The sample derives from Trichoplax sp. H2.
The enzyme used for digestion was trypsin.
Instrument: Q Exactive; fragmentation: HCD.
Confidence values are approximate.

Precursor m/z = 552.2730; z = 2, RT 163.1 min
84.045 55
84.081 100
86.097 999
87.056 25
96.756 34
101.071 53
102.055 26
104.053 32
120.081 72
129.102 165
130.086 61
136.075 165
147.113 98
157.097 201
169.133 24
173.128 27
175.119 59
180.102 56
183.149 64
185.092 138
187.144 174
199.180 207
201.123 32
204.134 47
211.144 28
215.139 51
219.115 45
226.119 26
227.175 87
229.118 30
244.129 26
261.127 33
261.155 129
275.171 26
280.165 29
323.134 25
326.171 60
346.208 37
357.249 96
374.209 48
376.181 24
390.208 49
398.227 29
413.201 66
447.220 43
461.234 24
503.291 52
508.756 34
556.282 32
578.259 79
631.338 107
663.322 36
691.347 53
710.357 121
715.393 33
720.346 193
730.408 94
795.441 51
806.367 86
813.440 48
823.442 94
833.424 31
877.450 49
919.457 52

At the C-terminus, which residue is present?
That is lysine (K).

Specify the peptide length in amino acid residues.
10 residues long.

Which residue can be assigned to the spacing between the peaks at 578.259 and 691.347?
Delta = 113.088; match: leucine or isoleucine (L/I) (residue mass 113.084).

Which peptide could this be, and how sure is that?
SPLDLMADNK
How sure: firm, 99%
Other possibilities: none in contention

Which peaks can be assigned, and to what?
- immonium K-17, 84.081
- immonium L/I, 86.097
- immonium N, 87.056
- immonium M, 104.053
- y1-18, 129.102
- y1-17, 130.086
- y1, 147.113
- a2, 157.097
- int(PL-28), 183.149
- b2, 185.092
- int(LD-28), 201.123
- int(PL), 211.144
- int(LD), 229.118
- y2-17, 244.129
- y2, 261.155
- b3-18, 280.165
- int(PLD), 326.171
- y3, 376.181
- b4, 413.201
- y4, 447.220
- y9^2, 508.756
- y5, 578.259
- y6, 691.347
- b7-18, 710.357
- y7, 806.367
- y8, 919.457

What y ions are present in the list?
y1, y2, y3, y4, y5, y6, y7, y8 and y9.

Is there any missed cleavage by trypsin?
No, none.

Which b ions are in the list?
b2 and b4.

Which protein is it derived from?
Enoyl reductase (ER) domain-containing protein (TRIADDRAFT_63385, B3S6Q1, Trichoplax adhaerens), residues 156 to 165.